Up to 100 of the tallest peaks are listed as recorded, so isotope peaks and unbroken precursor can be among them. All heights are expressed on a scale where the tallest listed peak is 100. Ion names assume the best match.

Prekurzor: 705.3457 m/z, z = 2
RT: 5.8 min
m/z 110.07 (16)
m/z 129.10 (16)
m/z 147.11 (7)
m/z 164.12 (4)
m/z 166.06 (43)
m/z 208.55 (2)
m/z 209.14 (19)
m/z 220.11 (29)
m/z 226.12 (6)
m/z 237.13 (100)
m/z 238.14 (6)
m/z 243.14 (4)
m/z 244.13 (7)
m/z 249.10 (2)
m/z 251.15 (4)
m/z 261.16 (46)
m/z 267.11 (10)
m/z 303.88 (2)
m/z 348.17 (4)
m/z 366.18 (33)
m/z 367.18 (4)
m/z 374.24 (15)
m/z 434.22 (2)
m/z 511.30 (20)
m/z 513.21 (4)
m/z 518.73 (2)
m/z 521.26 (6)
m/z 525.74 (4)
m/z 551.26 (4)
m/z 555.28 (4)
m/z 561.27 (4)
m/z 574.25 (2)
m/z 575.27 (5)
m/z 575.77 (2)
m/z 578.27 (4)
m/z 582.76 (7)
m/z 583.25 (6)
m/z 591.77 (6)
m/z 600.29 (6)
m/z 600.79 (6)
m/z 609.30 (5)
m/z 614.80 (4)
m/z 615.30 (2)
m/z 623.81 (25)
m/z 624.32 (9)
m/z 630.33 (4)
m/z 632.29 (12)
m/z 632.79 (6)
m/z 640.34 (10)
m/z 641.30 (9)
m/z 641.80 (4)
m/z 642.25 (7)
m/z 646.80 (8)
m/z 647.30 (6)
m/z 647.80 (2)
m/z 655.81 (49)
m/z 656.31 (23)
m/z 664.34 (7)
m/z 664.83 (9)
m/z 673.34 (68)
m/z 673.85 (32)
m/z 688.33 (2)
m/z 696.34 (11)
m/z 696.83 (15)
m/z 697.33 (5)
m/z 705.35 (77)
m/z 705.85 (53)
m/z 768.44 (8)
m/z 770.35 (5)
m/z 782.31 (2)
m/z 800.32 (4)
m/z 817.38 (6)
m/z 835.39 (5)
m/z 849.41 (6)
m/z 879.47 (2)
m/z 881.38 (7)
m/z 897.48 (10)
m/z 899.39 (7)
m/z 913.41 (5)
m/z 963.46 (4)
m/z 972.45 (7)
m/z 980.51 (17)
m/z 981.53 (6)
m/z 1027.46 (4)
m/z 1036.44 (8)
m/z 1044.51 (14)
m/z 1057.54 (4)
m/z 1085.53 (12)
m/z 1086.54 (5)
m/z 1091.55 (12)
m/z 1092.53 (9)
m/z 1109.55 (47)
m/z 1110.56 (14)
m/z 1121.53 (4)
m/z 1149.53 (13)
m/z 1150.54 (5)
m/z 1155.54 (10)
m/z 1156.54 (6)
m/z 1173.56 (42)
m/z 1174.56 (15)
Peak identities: 147.11 y1 +K, 261.16 y2 +N, 374.24 y3 +L, 511.30 y4 +H, 640.34 y5 +E, 768.44 y6 +K, 897.48 y7 +E, 1044.51 y8 +M[Oxidation], 1173.56 y9 +E, 655.81 y10²⁺ +H, 237.13 b2 +VH, 366.18 b3 +E, 513.21 b4 +M[Oxidation], 642.25 b5 +E, 770.35 b6 +K, 899.39 b7 +E, 1036.44 b8 +H, 518.73 b8²⁺, 1149.53 b9 +L, 575.27 b9²⁺, 632.29 b10²⁺ +N, 129.10 y1-H2O, 243.14 y2-H2O, 244.13 y2-NH3, 879.47 y7-H2O, 980.51 y8-CH4SO, 1109.55 y9-CH4SO, 1155.54 y9-H2O, 578.27 y9-H2O²⁺, 623.81 y10-CH4SO²⁺, 646.80 y10-H2O²⁺, 348.17 b3-H2O, 835.39 b7-CH4SO, 881.38 b7-H2O, 972.45 b8-CH4SO, 1085.53 b9-CH4SO, 209.14 a2, 1121.53 a9, 673.34 p-CH4SO²⁺, 696.34 p-H2O²⁺, 696.83 p-NH3²⁺, 705.35 p²⁺, 249.10 int. HE-H2O, 251.15 int. HL, 267.11 int. HE, 110.07 immonium H, 238.14 b2 M+1, 367.18 b3 M+1, 575.77 b9²⁺ M+1, 624.32 y10-CH4SO²⁺ M+1, 632.79 b10²⁺ M+1, 647.30 y10-H2O²⁺ M+1, 647.80 y10-H2O²⁺ M+2, 656.31 y10²⁺ M+1, 673.85 p-CH4SO²⁺ M+1, 697.33 p-NH3²⁺ M+1, 705.85 p²⁺ M+1, 1086.54 b9-CH4SO M+1, 1110.56 y9-CH4SO M+1, 1150.54 b9 M+1, 1156.54 y9-H2O M+1, 1174.56 y9 M+1
Proposed peptides:
1. VHEM[Oxidation]EKEHLNK - 0.99
Mods: oxidation on M4; Molecular formula: C59H96N18O20S; Explained intensity: 80%; Backbone bonds with an ion: 10 of 10; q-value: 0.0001; From protein: Kinesin-1 heavy chain (KIF5B, P33176); Protein positions: 680-690; Protein's organism: Homo sapiens; Observed mass: 1408.677 Da; Order not shown by the fragments: none

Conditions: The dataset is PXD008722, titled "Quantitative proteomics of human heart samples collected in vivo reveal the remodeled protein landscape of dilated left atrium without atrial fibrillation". The sample derives from Homo sapiens. Experimental condition: material: right atrium biopsy; clinical group: mitral valve regurgitation; fraction: 12. Proteolysis: trypsin. MS2 spectra: HCD, acquired on Q Exactive.